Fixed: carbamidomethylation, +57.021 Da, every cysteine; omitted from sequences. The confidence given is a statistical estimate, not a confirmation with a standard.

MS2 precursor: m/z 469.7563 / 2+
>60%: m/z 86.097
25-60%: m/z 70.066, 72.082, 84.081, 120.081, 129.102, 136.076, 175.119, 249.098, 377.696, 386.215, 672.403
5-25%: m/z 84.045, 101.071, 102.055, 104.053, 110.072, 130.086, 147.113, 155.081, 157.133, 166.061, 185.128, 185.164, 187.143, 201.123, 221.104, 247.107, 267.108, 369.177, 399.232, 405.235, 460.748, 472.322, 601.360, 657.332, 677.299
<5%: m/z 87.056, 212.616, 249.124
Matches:
* LAPGVDPNR 95%
Mods: none
Elemental formula: C40H67N13O13
Calculated monoisotopic mass: 937.4981 Da
Mass error: -0.1 ppm
Bond coverage: 4 of 8
Measured neutral mass: 937.498 Da
Order not shown by the fragments: L1-A2, G4-D6, P7-N8
Ion assignments:
* 86.097 = imm L/I
* 70.066 = imm P
* 72.082 = imm V
* 175.119 = y1+
* 377.696 = y7++
* 386.215 = y3+
* 157.133 = a2+
* 657.332 = y6+
* 369.177 = internal PGVD
* 155.081 = internal PG
* 185.128 = b2+
* 460.748 = parent-H2O++
* 87.056 = imm N

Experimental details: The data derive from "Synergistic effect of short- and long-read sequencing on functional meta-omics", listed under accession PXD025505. The proteins had been digested by trypsin. Note that the instrument was Q Exactive HF.